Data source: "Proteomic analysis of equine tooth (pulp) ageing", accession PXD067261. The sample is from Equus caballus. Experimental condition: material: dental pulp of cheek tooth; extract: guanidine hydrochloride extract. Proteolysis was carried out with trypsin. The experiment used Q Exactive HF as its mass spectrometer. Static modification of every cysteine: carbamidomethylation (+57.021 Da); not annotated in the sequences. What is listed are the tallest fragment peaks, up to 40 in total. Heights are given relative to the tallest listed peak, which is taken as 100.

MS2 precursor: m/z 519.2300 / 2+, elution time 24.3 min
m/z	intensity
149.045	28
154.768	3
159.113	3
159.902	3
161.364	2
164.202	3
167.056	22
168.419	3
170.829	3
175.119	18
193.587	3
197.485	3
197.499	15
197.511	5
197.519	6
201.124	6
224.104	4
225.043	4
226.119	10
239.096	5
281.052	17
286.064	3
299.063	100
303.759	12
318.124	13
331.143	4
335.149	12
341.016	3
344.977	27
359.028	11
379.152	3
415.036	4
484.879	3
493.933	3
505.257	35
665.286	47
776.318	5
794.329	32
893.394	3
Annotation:
175.119	y(1) +R
335.149	y(2) +C
505.257	y(4) +GI
665.286	y(5) +C
794.329	y(6) +E
893.394	y(7) +V
318.124	y(2)-NH3
776.318	y(6)-H2O
226.119	b(3)-H2O
331.143	internal-CGI
Putative peptide: GSVECGICR [very high]
Modifications: only the fixed ones
Monoisotopic mass: 1036.4430 Da
Error: +2.4 ppm
Share of listed intensity explained: 37%
Cleavages seen: 6 of 8
Source protein: Integrin beta (ITGB2, A0A3Q2HA91)
Position in protein: 555-563
Measured neutral mass: 1036.445 Da
Order not fixed by the main ion series: G1-S2, G6-I7